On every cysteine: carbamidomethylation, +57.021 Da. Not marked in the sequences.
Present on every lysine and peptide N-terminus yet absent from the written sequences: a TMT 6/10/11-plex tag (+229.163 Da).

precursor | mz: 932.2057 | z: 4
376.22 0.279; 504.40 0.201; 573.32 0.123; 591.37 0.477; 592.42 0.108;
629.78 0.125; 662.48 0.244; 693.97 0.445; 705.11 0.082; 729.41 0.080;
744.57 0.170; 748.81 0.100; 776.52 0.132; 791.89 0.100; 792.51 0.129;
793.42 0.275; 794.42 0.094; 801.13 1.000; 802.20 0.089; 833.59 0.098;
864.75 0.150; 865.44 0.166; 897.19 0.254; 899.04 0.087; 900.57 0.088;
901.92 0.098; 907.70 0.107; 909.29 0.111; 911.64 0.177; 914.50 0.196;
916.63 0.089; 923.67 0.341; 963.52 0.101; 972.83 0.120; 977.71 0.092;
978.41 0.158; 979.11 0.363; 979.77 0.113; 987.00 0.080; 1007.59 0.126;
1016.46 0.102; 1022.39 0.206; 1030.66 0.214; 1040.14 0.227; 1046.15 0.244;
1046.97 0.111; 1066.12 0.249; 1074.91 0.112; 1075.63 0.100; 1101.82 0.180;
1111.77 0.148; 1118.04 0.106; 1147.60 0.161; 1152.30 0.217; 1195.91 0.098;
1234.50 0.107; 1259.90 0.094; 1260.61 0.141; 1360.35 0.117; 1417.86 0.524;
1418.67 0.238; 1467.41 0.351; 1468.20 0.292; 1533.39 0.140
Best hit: DRPSESDELQTIQEDSAATSESLDVMASQK (almost certain)
Modified residues: only the fixed ones | Formula: C147[13C]8H255N39[15N]2O62S | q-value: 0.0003 | Source protein: Myelin basic protein (MBP, P02686) | Location: 109-138 | Taxon: Homo sapiens | Measured neutral mass: 3724.794 Da
Fragment ions:
m/z 376.22: y1
m/z 504.40: y2
m/z 591.37: y3
m/z 662.48: y4
m/z 793.42: y5
m/z 1007.59: y7
m/z 1234.50: y21++
m/z 1016.46: b7
m/z 629.78: b9++
m/z 693.97: b10++
m/z 744.57: b11++
m/z 801.13: b12++
m/z 987.00: b15++
m/z 1030.66: b16++
m/z 1066.12: b17++
m/z 1101.82: b18++
m/z 1152.30: b19++
m/z 1195.91: b20++
m/z 1360.35: b23++
m/z 1417.86: b24++
m/z 1467.41: b25++
m/z 776.52: y5-NH3
m/z 573.32: b8++ or y3-H2O
m/z 592.42: y3 M+1
m/z 794.42: y5 M+1

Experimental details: The sample under study is from Homo sapiens. Proteolysis was carried out with trypsin. Acquired on Orbitrap Fusion Lumos with CID. Fragment m/z values are accurate only to about 0.5.